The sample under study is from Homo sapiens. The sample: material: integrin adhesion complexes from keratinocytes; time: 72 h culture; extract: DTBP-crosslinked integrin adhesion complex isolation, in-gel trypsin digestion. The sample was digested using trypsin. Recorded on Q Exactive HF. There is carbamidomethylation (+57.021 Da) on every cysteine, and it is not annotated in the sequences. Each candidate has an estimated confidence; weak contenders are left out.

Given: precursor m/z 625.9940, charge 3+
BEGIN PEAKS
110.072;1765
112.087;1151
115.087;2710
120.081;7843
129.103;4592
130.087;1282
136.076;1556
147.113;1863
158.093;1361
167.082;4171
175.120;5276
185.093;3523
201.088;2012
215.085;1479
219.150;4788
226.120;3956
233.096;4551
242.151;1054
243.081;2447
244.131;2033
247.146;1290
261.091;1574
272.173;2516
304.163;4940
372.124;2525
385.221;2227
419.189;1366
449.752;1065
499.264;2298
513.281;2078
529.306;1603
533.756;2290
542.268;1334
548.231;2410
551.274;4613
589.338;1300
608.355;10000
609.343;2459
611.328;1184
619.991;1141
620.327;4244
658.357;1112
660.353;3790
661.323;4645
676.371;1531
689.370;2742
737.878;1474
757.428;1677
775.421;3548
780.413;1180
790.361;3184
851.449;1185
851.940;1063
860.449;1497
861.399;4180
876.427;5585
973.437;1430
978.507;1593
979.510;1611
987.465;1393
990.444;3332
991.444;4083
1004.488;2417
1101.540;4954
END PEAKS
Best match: FVDKVSVPQTDMRPEK
Confidence in the match: 99%
Monoisotopic mass: 1874.9560 Da; Precursor error: +2.2 ppm; Explained intensity: 31%; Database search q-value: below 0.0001; Protein match: Integrin beta-4 (ITGB4, P16144); Position in protein: 174-189; Protein's organism: Homo sapiens; Order not shown by the fragments: F1-V2, D3-V5, T10-D11, M12-E15
Fragment matches:
BEGIN PEAKS
110.072;1765 (?)
112.087;1151 (Imm-R-NH3)
115.087;2710 (?)
120.081;7843 (Imm-F)
129.103;4592 (y1-H2O)
130.087;1282 (y1-NH3)
136.076;1556 (?)
147.113;1863 (y1)
158.093;1361 (?)
167.082;4171 (?)
175.120;5276 (?)
185.093;3523 (?)
201.088;2012 (?)
215.085;1479 (?)
219.150;4788 (a2)
226.120;3956 (?)
233.096;4551 (?)
242.151;1054 (?)
243.081;2447 (?)
244.131;2033 (?)
247.146;1290 (b2)
261.091;1574 (?)
272.173;2516 (?)
304.163;4940 (?)
372.124;2525 (?)
385.221;2227 (?)
419.189;1366 (?)
449.752;1065 (?)
499.264;2298 (?)
513.281;2078 (?)
529.306;1603 (?)
533.756;2290 (?)
542.268;1334 (y9-H2O^2)
548.231;2410 (?)
551.274;4613 (y9^2)
589.338;1300 (b5)
608.355;10000 (?)
609.343;2459 (?)
611.328;1184 (?)
619.991;1141 (prec-H2O^3)
620.327;4244 (?)
658.357;1112 (b6-H2O)
660.353;3790 (y5)
661.323;4645 (?)
676.371;1531 (b6)
689.370;2742 (?)
737.878;1474 (?)
757.428;1677 (b7-H2O)
775.421;3548 (?)
780.413;1180 (?)
790.361;3184 (?)
851.449;1185 (?)
851.940;1063 (?)
860.449;1497 (?)
861.399;4180 (?)
876.427;5585 (y7)
973.437;1430 (?)
978.507;1593 (?)
979.510;1611 (?)
987.465;1393 (y8-NH3)
990.444;3332 (?)
991.444;4083 (?)
1004.488;2417 (y8)
1101.540;4954 (y9)
END PEAKS